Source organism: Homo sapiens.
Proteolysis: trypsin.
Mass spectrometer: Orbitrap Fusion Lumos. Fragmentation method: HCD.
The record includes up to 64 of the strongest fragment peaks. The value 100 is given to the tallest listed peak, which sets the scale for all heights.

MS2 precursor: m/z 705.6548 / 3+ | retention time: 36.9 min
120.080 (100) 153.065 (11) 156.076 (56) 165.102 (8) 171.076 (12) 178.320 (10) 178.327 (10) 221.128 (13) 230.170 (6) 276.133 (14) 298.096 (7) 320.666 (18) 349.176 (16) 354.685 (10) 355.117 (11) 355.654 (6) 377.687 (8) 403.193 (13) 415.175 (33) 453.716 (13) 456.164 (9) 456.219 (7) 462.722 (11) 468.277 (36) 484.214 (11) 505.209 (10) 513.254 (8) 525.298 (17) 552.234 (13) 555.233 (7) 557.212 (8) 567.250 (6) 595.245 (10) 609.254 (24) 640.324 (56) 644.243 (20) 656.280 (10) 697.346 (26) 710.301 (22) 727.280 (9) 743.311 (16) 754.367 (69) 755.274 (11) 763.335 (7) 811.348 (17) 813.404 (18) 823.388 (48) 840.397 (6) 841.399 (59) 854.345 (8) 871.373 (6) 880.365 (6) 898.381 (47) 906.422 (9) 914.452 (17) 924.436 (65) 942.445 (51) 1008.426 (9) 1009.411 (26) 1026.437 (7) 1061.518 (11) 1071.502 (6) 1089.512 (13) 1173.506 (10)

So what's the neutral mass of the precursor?
Computed: 2113.943 Da. Method: (m/z − 1.00728) × 3.

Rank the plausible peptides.
(+304.21)-YGDGGSTFQSTTGHC(+57.02)VH [confident]

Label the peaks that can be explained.
* 120.080 = imm(F)
* 156.076 = y1
* 276.133 = int(FQ)
* 298.096 = int(HC(+57.02))
* 355.117 = int(GHC(+57.02))
* 355.654 = y6(2+)
* 415.175 = y3
* 456.164 = int(TGHC(+57.02))
* 468.277 = b1
* 505.209 = y9-17(2+)
* 525.298 = b2
* 552.234 = y4
* 609.254 = y5
* 640.324 = b3
* 697.346 = b4
* 710.301 = y6
* 754.367 = b5
* 811.348 = y7
* 813.404 = a6
* 823.388 = b6-18
* 841.399 = b6
* 880.365 = y8-18
* 898.381 = y8
* 914.452 = a7
* 924.436 = b7-18
* 942.445 = b7
* 1008.426 = y9-18
* 1009.411 = y9-17
* 1026.437 = y9
* 1061.518 = a8
* 1071.502 = b8-18
* 1089.512 = b8
* 1173.506 = y10

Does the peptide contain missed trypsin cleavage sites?
No, none.

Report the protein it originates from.
Heterogeneous nuclear ribonucleoprotein H (HNRNPH1, P31943), residues 276 to 292.